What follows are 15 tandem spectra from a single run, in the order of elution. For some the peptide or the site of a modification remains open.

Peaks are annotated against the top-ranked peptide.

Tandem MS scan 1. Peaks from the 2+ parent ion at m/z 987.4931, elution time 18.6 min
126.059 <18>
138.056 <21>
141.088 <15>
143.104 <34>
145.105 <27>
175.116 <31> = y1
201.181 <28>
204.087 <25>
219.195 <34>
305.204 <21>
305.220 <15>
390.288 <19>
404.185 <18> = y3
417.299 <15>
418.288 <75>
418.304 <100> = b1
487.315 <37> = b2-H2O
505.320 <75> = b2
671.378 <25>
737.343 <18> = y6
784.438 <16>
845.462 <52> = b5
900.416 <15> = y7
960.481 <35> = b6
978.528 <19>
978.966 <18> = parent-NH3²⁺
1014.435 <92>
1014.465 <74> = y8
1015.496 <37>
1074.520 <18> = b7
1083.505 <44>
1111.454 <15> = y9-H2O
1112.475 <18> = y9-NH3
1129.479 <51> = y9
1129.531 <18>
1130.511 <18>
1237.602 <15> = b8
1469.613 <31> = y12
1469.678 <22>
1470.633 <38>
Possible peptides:
- (itraq8)-ISPQDN(deam)NYYGLNDR, probability 90%

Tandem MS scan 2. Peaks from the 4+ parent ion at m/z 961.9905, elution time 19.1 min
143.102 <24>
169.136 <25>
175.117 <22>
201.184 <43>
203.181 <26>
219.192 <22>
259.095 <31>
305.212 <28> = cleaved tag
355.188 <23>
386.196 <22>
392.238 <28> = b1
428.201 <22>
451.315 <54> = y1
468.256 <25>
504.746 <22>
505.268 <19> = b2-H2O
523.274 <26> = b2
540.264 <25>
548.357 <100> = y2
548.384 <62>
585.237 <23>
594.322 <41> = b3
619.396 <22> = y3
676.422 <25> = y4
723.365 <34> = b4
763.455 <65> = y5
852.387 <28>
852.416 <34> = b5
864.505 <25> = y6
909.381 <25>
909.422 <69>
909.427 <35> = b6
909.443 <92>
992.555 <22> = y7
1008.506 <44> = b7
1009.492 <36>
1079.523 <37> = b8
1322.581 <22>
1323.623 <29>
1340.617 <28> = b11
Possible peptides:
- (itraq8)-SMAEEGVASSSPVASQSSQGAN(deam)GLSEVQTSGAPK(itraq8), probability 45%
- (itraq8)-SMAEEGVASSSPVASQSSQGANGLSEVQTSGAPK(itraq8) at M+1, probability 40%

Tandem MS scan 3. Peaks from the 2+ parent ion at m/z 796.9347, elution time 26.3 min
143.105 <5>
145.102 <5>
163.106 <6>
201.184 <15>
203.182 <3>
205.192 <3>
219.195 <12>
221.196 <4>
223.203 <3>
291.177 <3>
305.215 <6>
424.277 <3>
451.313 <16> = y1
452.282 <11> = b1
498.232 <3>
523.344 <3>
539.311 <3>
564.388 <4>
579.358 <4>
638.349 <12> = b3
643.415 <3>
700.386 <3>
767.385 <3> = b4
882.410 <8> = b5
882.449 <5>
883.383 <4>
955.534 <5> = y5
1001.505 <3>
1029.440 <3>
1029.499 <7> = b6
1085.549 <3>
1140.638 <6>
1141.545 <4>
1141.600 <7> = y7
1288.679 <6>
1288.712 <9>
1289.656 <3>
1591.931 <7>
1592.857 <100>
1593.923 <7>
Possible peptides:
- (itraq8)-FADEN(deam)FIK(itraq8), probability 99%

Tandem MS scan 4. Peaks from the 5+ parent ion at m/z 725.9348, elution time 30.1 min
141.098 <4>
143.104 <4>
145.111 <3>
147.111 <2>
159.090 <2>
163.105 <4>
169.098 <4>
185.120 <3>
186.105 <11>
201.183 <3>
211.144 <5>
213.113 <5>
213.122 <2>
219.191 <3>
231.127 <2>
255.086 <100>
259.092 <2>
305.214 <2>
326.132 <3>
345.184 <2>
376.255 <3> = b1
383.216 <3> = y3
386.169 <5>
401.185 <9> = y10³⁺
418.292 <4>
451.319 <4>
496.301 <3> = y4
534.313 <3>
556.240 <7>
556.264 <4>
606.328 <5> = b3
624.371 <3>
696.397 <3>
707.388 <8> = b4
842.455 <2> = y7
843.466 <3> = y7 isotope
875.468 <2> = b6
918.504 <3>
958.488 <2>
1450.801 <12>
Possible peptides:
- (itraq8)-ATETPALPLVNANHEDDDESEDDFAQLAHR at M+1, probability 40%
- (itraq8)-ATETPALPLVNAN(deam)HEDDDESEDDFAQLAHR, probability 25%
- (itraq8)-ATETPALPLVN(deam)ANHEDDDESEDDFAQLAHR, probability 25%

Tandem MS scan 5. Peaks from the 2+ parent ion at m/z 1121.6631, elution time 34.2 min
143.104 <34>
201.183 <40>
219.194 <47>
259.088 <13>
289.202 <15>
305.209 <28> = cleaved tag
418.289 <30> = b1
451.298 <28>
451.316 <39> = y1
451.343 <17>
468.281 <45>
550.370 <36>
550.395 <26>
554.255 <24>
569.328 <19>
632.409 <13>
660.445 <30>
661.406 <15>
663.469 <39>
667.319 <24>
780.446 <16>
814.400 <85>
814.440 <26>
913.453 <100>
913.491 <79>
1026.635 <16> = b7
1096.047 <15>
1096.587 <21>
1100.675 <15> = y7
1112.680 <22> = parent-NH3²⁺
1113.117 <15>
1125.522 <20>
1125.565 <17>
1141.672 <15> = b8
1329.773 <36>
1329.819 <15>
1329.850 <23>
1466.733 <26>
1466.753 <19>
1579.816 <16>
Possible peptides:
- (itraq8)-LLEPGLVDHIVVSNK(itraq8) at M+1, probability 40%

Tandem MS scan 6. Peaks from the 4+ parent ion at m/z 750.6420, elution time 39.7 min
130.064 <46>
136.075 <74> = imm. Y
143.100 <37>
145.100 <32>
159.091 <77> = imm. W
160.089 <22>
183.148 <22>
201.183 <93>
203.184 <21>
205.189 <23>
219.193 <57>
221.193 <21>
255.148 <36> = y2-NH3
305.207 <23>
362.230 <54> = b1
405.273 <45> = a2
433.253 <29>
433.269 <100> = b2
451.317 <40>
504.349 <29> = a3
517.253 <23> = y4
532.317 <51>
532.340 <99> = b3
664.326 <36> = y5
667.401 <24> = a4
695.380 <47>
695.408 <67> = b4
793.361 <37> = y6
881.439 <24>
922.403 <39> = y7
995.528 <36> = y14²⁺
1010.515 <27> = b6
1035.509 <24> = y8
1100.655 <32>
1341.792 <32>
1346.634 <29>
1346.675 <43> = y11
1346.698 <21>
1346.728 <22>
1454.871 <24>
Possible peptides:
- (itraq8)-GAVYWEPNK(itraq8)PLTIEEFNMPR, probability 99%

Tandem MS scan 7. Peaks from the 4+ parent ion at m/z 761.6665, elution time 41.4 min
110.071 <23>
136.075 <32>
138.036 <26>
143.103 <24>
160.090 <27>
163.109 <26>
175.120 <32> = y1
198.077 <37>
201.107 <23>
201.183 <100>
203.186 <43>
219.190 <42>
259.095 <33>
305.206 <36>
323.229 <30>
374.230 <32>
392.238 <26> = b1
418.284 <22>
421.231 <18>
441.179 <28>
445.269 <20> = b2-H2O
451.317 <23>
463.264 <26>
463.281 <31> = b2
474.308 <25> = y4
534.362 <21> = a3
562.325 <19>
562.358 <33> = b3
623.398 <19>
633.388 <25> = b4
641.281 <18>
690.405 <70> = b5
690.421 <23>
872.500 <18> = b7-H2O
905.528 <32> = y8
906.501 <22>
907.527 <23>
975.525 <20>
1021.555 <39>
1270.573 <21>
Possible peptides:
- (itraq8)-SAVAGLSQISENEK(itraq8)N(deam)GFINLVSR at M+1, probability 55%
- (itraq8)-SAVAGLSQISENEK(itraq8)NGFIN(deam)LVSR at M+1, probability 15%
- (itraq8)-SAVAGLSQISENEK(itraq8)NGFINLVSR at M+2, probability 10%
- (itraq8)-SAVAGLSQISEN(deam)EK(itraq8)NGFINLVSR at M+1, probability 5%

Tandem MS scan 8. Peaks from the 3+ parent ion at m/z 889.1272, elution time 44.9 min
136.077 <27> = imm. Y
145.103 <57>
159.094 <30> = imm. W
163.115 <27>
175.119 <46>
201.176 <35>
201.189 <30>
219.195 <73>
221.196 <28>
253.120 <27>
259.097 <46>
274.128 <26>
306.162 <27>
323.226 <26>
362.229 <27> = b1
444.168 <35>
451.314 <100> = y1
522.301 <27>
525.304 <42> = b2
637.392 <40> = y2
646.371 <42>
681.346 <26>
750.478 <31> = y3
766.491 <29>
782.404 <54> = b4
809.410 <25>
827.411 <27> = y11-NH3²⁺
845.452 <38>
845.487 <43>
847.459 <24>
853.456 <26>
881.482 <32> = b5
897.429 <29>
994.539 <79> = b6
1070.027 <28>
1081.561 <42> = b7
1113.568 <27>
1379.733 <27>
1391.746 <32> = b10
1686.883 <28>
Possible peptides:
- (itraq8)-GYQEVISPNVFNM(ox)DLWK(itraq8) at M+1, probability 60%
- (itraq8)-GYQEVISPNVFN(deam)M(ox)DLWK(itraq8), probability 35%

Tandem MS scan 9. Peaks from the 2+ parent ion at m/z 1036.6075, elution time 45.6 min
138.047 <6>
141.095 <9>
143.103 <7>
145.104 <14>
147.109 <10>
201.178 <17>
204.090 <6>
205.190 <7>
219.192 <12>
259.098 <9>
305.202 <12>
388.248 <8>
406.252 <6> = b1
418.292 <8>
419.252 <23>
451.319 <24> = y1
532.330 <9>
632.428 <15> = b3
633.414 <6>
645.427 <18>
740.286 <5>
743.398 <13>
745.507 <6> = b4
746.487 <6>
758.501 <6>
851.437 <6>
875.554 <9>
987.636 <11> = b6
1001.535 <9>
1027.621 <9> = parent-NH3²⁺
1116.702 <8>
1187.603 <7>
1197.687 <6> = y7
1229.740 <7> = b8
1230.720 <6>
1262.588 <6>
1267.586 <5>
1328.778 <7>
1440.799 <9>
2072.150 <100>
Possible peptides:
- (itraq8)-TLLLELQNVYEK(itraq8) at M+1, probability 65%
- (itraq8)-TLLLELQN(deam)VYEK(itraq8), probability 20%

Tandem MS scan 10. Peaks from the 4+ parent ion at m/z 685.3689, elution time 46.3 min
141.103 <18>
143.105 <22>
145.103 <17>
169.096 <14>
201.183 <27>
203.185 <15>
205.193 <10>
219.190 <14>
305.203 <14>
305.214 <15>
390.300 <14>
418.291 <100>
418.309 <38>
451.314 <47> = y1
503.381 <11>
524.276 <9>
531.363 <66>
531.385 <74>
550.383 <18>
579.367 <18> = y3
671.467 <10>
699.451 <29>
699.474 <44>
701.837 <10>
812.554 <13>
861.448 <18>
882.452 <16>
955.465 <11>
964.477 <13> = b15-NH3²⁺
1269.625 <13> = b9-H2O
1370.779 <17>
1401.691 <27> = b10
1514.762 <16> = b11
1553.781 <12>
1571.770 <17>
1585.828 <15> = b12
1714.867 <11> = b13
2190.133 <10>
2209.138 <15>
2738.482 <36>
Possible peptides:
- (itraq8)-DAQHPFSLSNIAEVMDVAGK(itraq8) at M+1, probability 60%

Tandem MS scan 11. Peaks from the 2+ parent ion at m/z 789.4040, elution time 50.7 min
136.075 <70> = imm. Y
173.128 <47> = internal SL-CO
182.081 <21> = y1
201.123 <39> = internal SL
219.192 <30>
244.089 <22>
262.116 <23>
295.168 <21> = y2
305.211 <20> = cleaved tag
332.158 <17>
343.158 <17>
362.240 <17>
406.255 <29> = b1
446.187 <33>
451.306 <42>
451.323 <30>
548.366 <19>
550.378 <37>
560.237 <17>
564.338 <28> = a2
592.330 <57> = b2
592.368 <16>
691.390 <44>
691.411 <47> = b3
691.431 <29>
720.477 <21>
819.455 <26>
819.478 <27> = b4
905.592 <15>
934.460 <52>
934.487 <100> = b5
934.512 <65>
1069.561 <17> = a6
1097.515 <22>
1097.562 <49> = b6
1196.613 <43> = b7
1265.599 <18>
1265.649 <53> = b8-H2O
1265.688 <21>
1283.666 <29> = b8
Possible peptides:
- (itraq8)-TWVQDYVSLY, probability 99%

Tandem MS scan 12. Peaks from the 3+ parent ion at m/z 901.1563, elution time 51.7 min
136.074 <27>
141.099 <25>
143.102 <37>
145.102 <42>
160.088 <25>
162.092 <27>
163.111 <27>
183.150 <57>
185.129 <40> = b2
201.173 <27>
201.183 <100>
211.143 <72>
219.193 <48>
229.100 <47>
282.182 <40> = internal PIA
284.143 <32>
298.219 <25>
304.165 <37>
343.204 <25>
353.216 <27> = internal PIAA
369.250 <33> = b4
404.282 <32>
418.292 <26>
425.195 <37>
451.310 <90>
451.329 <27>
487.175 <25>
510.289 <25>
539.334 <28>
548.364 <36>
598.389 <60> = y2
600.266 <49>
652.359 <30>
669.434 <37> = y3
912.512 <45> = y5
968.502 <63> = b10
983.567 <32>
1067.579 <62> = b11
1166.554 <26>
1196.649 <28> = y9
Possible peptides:
- LALALGDENAVPMPIAAAANEAFK(itraq8), probability 90%

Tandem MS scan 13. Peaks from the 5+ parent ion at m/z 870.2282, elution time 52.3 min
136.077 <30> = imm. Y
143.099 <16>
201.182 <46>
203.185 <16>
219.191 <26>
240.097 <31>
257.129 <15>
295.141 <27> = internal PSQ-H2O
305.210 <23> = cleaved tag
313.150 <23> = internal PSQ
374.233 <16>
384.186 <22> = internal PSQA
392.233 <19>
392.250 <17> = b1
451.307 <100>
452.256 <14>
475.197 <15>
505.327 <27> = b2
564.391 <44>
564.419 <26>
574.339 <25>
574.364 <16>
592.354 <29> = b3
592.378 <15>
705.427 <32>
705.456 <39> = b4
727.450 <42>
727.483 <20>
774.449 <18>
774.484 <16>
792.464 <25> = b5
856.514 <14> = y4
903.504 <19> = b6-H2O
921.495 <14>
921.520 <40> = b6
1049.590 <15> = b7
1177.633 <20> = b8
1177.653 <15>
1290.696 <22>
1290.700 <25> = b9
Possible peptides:
- (itraq8)-SISLSEQQLVDC(cam)AGAFNNYGC(cam)N(deam)GGLPSQAFEYIK(itraq8), probability 40%
- (itraq8)-SISLSEQQLVDC(cam)AGAFNNYGC(cam)NGGLPSQAFEYIK(itraq8) at M+1, probability 20%
- (itraq8)-SISLSEQQLVDC(cam)AGAFNNYGC(cam)NGGLPSQ(deam)AFEYIK(itraq8), probability 10%
- (itraq8)-SISLSEQQLVDC(cam)AGAFN(deam)NYGC(cam)NGGLPSQAFEYIK(itraq8), probability 10%

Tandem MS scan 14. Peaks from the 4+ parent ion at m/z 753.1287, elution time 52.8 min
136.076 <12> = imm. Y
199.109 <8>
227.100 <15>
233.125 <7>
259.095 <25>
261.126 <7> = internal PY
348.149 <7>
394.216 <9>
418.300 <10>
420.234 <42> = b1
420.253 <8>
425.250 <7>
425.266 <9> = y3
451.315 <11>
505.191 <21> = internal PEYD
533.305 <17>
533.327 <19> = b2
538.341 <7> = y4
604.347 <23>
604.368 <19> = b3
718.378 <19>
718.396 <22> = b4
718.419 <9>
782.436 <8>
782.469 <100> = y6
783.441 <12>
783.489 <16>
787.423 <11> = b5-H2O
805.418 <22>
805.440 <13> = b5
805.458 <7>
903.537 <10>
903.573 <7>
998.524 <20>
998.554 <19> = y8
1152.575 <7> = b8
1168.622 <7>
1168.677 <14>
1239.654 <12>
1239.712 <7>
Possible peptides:
- (itraq8)-DLANSPYSPEYDIAGITDPFLHIR at M+1, probability 90%

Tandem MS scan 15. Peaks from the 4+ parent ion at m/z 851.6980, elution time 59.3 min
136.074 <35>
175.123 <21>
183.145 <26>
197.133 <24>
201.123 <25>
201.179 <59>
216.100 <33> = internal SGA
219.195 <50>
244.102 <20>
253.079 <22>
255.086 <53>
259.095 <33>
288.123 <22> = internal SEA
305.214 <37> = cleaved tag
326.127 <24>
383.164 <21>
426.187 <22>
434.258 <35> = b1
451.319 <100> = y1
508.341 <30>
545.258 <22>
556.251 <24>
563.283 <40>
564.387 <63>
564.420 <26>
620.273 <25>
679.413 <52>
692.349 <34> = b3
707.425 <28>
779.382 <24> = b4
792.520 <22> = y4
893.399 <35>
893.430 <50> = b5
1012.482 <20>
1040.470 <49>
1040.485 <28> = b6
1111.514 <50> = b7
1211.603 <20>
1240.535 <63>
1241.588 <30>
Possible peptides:
- (itraq8)-EEESNFAEISSQISEALSGANIIDLK(itraq8) at M+1, probability 70%
- (itraq8)-EEESNFAEISSQISEALSGAN(deam)IIDLK(itraq8), probability 15%

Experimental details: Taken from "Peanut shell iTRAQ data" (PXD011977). The biological source of the sample is Arachis hypogaea. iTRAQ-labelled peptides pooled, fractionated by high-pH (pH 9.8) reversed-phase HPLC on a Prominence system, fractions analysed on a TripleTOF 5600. Conditions of this sample: run type: fraction series; material: shell; extract: high-pH reversed-phase peptide fraction; itraq channels: mixed treatment conditions. Enzyme: trypsin. Instrument = TripleTOF 5600.